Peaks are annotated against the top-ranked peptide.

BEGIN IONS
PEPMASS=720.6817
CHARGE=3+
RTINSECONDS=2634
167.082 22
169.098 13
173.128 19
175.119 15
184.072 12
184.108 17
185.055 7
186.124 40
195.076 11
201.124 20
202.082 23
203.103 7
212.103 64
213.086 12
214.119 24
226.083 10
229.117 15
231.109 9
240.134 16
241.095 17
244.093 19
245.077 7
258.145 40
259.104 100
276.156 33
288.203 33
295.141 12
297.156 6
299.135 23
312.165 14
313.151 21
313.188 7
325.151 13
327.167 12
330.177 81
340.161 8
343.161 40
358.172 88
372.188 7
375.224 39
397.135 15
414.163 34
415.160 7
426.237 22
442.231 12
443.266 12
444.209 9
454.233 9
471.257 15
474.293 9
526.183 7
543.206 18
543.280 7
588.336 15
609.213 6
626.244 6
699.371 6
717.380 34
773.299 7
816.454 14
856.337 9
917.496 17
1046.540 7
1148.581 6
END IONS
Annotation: y2 +EK at 276.156; y3 +V at 375.224; y4 +V at 474.293; y5 +N at 588.336; y6 +E at 717.380; y7 +V at 816.454; y8 +T at 917.496; y9 +E at 1046.540; b3 +GSN at 259.104; b4 +V at 358.172; b5 +I at 471.257; y2-H2O at 258.145; y6-H2O at 699.371; b3-H2O at 241.095; b4-H2O at 340.161; b5-NH3 at 454.233; a3 at 231.109; a4 at 330.177; a5 at 443.266; PNS internal at 299.135; NVV internal at 313.188; VEN-H2O internal at 325.151; VEN internal at 343.161; PNSD internal at 414.163; VENV internal at 442.231; TVEN internal at 444.209; PNSDE internal at 543.206
Candidate sequences:
1) GSNVIPNSDETETVENVVEK 99%
Modified residues: none
Elemental formula: C89H146N24O38
Calculated monoisotopic mass: 2159.0230 Da
Mass error: +0.1 ppm
Matched intensity: 55%
Backbone bonds with an ion: 11 of 19
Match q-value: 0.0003
Neutral mass: 2159.023 Da
Order not shown by the fragments: G1-N3, P6-T11, E19-K20

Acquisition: Protease for the digest: trypsin. Fragmentation = HCD.